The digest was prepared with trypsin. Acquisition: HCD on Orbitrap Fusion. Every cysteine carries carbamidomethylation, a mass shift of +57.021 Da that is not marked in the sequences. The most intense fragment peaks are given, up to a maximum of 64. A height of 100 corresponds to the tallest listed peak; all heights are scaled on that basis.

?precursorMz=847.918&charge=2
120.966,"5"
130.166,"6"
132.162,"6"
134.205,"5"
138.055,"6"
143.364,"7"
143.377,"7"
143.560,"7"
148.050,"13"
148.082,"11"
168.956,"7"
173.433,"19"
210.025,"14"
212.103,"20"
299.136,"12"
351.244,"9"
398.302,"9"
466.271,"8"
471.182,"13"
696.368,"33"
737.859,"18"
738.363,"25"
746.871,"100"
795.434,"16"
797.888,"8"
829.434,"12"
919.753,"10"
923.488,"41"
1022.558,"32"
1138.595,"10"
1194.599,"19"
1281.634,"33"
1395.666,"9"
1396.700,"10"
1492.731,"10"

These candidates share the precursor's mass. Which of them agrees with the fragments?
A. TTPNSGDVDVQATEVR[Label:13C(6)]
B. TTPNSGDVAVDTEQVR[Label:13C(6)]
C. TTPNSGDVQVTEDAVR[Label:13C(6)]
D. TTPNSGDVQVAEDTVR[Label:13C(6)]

C
The b and y ions that match come to 7 for A, 7 for B, 11 for C and 9 for D.

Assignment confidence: 99%
Peak annotations: 351.244 -> y3+, 466.271 -> y4+, 696.368 -> y6+, 795.434 -> y7+, 923.488 -> y8+, 1022.558 -> y9+, 1194.599 -> y11+, 1281.634 -> y12+, 1395.666 -> y13+, 1492.731 -> y14+, 746.871 -> y14++, 737.859 -> y14-H2O++, 738.363 -> y14-NH3++, 212.103 -> PN internal, 299.136 -> PNS internal, 471.182 -> PNSGD internal